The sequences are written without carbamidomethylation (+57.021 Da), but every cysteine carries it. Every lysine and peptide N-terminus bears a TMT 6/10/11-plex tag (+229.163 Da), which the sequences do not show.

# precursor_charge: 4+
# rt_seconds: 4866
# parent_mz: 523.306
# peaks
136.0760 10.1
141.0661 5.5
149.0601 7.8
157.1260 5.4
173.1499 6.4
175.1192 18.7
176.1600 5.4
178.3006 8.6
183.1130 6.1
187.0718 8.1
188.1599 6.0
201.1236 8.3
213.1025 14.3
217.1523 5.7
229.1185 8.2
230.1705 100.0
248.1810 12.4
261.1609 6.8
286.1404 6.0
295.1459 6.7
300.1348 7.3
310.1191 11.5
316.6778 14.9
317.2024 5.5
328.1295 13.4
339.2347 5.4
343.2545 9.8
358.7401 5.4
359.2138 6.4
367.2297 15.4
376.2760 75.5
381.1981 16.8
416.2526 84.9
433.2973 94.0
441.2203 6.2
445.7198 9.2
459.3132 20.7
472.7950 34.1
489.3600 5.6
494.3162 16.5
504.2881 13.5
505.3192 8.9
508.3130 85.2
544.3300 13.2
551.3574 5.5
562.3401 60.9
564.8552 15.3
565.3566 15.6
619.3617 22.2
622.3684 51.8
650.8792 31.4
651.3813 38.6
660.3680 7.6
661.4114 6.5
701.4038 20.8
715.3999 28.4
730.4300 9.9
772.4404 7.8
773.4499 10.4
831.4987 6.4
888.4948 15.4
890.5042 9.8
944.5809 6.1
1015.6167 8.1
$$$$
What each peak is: 376.2760: y1 | 433.2973: y2 | 217.1523: y2^2 | 562.3401: y3 | 661.4114: y4 | 358.7401: b2^2 | 831.4987: b3 | 416.2526: b3^2 | 944.5809: b4 | 472.7950: b4^2 | 1015.6167: b5 | 508.3130: b5^2 | 564.8552: b6^2 | 622.3684: b7^2 | 650.8792: b8^2 | 715.3999: b9^2 | 544.3300: y3-H2O | 772.4404: y5-H2O | 187.0718: int. GE | 201.1236: int. DI-CO | 229.1185: int. DI | 286.1404: int. IN[Deamidated]G | 230.1705: whole tag | 565.3566: b6^2+i | 651.3813: b8^2+i
Ranked matches:
- KEDIAIN[Deamidated]GEVEGK, probability 0.98
Mods: deamidation on N7
Chemical formula: C83[13C]12H159N18[15N]3O30
Calculated mass: 2089.1875 Da
Species: Mus musculus

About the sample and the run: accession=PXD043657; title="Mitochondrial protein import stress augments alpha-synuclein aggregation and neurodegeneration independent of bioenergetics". The sample comes from Mus musculus. Sample conditions: material: spinal cord, Triton X-100 insoluble fraction; extract: 0.5% Triton X-100 insoluble fraction. The proteins underwent trypsin digestion. The measurements were made on Orbitrap Fusion Lumos.